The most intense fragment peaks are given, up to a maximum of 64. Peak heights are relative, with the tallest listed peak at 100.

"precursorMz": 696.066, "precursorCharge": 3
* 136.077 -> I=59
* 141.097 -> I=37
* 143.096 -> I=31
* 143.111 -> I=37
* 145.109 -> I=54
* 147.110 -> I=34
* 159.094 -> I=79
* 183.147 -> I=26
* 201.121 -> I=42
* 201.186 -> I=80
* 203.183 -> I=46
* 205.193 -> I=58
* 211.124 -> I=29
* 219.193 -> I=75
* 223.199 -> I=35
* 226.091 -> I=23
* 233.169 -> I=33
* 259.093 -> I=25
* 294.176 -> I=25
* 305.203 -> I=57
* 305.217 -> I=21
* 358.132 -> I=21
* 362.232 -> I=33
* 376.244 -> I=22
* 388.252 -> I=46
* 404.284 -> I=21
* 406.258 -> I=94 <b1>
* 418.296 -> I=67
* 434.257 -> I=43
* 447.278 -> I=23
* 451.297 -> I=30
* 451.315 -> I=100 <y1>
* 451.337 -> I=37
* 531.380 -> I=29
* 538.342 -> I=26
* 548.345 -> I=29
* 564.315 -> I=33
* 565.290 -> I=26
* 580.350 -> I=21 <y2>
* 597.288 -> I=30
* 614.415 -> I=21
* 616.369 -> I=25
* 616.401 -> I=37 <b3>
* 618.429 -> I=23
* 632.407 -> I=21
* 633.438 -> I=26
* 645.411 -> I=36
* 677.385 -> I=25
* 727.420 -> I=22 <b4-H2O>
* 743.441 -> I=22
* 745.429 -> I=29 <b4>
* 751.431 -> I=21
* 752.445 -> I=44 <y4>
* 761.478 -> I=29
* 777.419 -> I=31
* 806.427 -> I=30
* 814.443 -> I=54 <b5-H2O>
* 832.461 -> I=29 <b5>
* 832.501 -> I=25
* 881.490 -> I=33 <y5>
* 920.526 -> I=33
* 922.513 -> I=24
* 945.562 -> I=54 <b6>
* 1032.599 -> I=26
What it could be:
1) [iTRAQ8plex]-TPIESLFIEATEK[iTRAQ8plex] | confident, 99%
Mods: an iTRAQ 8-plex tag on the N-terminus and an iTRAQ 8-plex tag on K13
Bonds covered: 9 of 12
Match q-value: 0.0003
Protein match: Myosin IXB (MYO9B, A0ABI8A481)
Position in protein: 1532-1544
Measured neutral mass: 2085.176 Da

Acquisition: The sample analysed here came from Felis catus. Conditions of this sample: time: 7 days post-infection. Protein cleavage by trypsin. Instrument used: TripleTOF 5600.